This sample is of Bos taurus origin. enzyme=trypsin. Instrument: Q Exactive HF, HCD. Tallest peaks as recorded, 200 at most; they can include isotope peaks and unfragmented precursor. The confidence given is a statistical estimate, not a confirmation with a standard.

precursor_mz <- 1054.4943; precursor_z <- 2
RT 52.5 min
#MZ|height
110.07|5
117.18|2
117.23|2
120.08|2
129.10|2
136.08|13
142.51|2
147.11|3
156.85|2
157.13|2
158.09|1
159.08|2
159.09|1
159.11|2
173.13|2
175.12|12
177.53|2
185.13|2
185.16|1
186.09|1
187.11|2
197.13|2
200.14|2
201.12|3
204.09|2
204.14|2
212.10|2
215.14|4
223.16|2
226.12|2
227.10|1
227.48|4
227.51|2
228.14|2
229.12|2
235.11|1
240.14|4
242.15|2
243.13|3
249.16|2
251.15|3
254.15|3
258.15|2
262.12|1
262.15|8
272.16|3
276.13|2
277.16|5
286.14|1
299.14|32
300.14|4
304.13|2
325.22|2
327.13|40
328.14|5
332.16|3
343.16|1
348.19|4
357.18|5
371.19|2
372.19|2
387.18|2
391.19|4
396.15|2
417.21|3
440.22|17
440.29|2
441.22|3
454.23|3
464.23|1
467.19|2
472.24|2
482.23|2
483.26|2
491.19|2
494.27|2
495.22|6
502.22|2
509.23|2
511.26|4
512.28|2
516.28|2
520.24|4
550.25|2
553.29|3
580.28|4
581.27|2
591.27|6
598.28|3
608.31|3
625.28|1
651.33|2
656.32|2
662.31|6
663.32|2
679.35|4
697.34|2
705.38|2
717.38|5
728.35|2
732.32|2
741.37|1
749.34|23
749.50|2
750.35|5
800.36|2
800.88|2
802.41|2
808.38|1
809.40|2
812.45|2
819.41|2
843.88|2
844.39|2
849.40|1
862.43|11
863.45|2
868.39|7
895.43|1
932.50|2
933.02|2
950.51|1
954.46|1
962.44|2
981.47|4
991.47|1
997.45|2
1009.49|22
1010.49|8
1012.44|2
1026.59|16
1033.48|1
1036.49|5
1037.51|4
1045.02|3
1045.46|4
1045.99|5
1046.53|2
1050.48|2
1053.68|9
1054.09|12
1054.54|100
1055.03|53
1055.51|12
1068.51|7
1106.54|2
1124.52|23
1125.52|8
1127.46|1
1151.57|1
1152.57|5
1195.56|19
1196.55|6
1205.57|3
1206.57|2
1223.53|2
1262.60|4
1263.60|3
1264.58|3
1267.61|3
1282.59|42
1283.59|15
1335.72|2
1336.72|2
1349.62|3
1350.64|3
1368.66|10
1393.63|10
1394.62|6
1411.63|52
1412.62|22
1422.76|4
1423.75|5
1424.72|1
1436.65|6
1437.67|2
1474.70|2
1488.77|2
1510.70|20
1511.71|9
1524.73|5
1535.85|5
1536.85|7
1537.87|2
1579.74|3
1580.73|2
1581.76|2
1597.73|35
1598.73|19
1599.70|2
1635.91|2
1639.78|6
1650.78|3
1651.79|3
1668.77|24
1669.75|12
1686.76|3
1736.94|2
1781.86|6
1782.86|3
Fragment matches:
- y13, 1411.63
- y12, 1282.59
- b2, 327.13
- y15, 1597.73
- a2, 299.14
- y16, 1668.77
- y7, 749.34
- y10, 1124.52
- y13 iso1, 1412.62
- y9, 1009.49
- y14, 1510.70
- y11, 1195.56
- y15 iso1, 1598.73
- b3, 440.22
- y12 iso1, 1283.59
- immonium Y, 136.08
- y1, 175.12
- y8, 862.43
- y13-18, 1393.63
- y14 iso1, 1511.71
- y2, 262.15
- y10 iso1, 1125.52
- y9 iso1, 1010.49
- y17, 1781.86
- y13-18 iso1, 1394.62
- y6, 662.31
- y5, 591.27
- internal-YL, 277.16
- precursor-17^2, 1045.99
- y7 iso1, 750.35
- b2 iso1, 328.14
- a2 iso1, 300.14
- y3, 391.19
- y4, 520.24
- internal-YLA, 348.19
- b4, 511.26
- b5-18, 580.28
- b6-18, 679.35
- y12-18, 1264.58
- internal-IS, 201.12
- y17 iso1, 1782.86
- b5, 598.28
- b3 iso1, 441.22
- internal-SV, 187.11
- internal-YL-28, 249.16
- internal-AS, 159.08
- internal-SV-28, 159.11
- immonium F, 120.08
- internal-ASV, 258.15
- internal-IS-28, 173.13
- a4, 483.26
- internal-LA, 185.13
- internal-LA-28, 157.13
- b7-18, 808.38
- y1-17, 158.09
Top candidate: YYLASVESADFISAAEESR
Probability correct: 99%
Competing matches: none close
Modifications: none | Formula: C93H138N22O34 | Error: -0.3 ppm | Share of listed intensity explained: 51% | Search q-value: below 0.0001 | Protein: Serpin domain-containing protein (LOC519132, E1B8B5) | Observed mass: 2106.974 Da | Residues the ladder does not order: none